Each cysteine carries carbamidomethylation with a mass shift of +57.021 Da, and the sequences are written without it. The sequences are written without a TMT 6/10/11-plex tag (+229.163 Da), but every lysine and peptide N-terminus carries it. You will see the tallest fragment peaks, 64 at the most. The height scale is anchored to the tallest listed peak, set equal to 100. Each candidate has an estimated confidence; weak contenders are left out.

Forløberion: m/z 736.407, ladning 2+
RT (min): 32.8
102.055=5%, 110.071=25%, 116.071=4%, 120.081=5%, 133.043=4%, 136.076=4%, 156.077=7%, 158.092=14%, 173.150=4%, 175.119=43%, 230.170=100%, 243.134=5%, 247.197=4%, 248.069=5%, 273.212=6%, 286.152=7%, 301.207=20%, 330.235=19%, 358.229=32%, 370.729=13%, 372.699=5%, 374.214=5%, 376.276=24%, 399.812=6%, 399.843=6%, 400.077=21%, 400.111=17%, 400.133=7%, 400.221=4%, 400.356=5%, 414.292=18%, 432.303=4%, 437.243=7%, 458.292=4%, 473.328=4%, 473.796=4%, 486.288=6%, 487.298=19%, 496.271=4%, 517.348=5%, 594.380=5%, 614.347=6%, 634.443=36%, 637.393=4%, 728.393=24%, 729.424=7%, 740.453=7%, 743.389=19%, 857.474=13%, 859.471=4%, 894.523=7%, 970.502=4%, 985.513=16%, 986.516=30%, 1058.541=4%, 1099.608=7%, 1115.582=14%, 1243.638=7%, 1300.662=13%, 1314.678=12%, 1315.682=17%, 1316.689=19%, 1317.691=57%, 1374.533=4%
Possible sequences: {"QQQELELAGAR": 0.99}
Modifications: only the fixed ones
Elemental formula: C59[13C]4H107N18[15N]O21
Theoretical neutral mass: 1470.7993 Da
Share of listed intensity explained: 36%
Backbone bonds with an ion: 7 of 10
Stretches of unproven order: L5-E6, A8-A10
Fragment assignments:
102.055=5% [imm. E], 110.071=25% [?], 116.071=4% [?], 120.081=5% [?], 133.043=4% [?], 136.076=4% [?], 156.077=7% [?], 158.092=14% [y1-17], 173.150=4% [?], 175.119=43% [y1], 230.170=100% [whole tag], 243.134=5% [?], 247.197=4% [?], 248.069=5% [?], 273.212=6% [?], 286.152=7% [y3-17], 301.207=20% [?], 330.235=19% [a1], 358.229=32% [b1], 370.729=13% [?], 372.699=5% [?], 374.214=5% [y4], 376.276=24% [?], 399.812=6% [?], 399.843=6% [?], 400.077=21% [?], 400.111=17% [?], 400.133=7% [?], 400.221=4% [?], 400.356=5% [?], 414.292=18% [?], 432.303=4% [?], 437.243=7% [?], 458.292=4% [a2], 473.328=4% [?], 473.796=4% [?], 486.288=6% [b2], 487.298=19% [y5], 496.271=4% [?], 517.348=5% [?], 594.380=5% [?], 614.347=6% [b3], 634.443=36% [?], 637.393=4% [?], 728.393=24% [?], 729.424=7% [y7], 740.453=7% [?], 743.389=19% [b4], 857.474=13% [?], 859.471=4% [?], 894.523=7% [?], 970.502=4% [?], 985.513=16% [b6], 986.516=30% [?], 1058.541=4% [?], 1099.608=7% [?], 1115.582=14% [?], 1243.638=7% [?], 1300.662=13% [?], 1314.678=12% [?], 1315.682=17% [?], 1316.689=19% [?], 1317.691=57% [?], 1374.533=4% [?]

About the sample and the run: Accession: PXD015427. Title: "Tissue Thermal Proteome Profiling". The biological material was derived from Rattus norvegicus. For digestion, trypsin was used. Tandem mass spectra were obtained on Q Exactive by means of HCD fragmentation.